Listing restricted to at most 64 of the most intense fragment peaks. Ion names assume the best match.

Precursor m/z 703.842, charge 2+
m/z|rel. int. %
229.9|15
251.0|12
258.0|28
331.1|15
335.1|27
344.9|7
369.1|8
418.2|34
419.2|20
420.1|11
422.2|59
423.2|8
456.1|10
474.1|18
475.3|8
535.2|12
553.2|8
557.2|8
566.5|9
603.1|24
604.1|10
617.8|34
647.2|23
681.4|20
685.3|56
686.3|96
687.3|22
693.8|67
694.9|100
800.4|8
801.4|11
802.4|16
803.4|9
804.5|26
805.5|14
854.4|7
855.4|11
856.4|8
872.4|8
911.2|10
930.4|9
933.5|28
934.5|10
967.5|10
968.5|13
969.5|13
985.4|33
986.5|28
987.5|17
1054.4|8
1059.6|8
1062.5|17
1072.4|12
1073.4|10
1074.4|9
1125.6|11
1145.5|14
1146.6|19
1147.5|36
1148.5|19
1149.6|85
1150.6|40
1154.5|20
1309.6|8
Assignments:
335.1 → y(3)
422.2 → y(4)
535.2 → y(5)
804.5 → y(8)
933.5 → y(9)
1062.5 → y(10)
1149.6 → y(11)
1309.6 → y(12)
258.0 → b(2)
344.9 → b(3)
474.1 → b(4)
603.1 → b(5)
872.4 → b(8)
985.4 → b(9)
1072.4 → b(10)
456.1 → b(4)-H2O
854.4 → b(8)-H2O
1054.4 → b(10)-H2O
686.3 → y(7)-NH3 or b(6)-H2O
694.9 → prec-H2O^2+
423.2 → y(4) 13C
604.1 → b(5) 13C
805.5 → y(8) 13C
934.5 → y(9) 13C
1073.4 → b(10) 13C
1150.6 → y(11) 13C
First choice: PC(+57.02)SEETPAISPSK(+4.03) - 99%
Formula: C58H91[2H]4N15O23S
Explained intensity: 51%
Bond coverage: 8 of 12
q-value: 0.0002
Measured neutral mass: 1405.669 Da
Residues whose order the peaks leave open: T6-A8, P11-K13

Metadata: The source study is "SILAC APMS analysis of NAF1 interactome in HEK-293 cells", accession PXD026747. Sample origin: Homo sapiens. Experimental condition: strain: Flp-In T-REx 293; material: cells; time: 3 h induction. Peptides were generated by digestion with trypsin. Spectra from LTQ Orbitrap Elite. Fragment m/z values are accurate only to about 0.5.